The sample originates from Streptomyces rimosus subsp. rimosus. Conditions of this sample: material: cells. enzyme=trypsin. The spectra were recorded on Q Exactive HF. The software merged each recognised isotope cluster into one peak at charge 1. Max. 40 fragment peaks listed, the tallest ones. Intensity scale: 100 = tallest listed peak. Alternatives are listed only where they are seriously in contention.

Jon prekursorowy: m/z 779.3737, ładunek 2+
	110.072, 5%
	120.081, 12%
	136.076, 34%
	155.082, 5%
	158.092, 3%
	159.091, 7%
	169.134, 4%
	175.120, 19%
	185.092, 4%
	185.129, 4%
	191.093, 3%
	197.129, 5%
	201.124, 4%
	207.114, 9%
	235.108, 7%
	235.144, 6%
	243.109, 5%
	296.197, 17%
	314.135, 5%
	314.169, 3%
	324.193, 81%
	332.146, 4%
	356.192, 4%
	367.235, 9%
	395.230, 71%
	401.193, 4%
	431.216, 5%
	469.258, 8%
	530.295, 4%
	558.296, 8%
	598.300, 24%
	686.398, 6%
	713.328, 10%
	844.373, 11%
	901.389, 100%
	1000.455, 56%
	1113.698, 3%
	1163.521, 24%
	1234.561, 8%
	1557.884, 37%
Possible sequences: {"(pyro)-QLVAYVGMDEFFR": 0.99}
PTMs: cyclisation to pyroglutamate on the N-terminus
Chemical formula: C73H104N16O20S
Monoisotopic mass: 1556.7334 Da
Precursor mass error: -0.3 ppm
Source protein: Aminopeptidase N (pepN5, A0ABY3Z653)
Residues the ladder does not order: Q1-V3
Assignments:
120.081: imm. F
136.076: imm. Y
158.092: y1-17
175.120: y1
197.129: a2
207.114: b2-18
235.108: internal AY
296.197: a3
324.193: b3
367.235: a4
395.230: b4
469.258: y3
530.295: a5
558.296: b5
598.300: y4
713.328: y5
844.373: y6
901.389: y7
1000.455: y8
1163.521: y9
1234.561: y10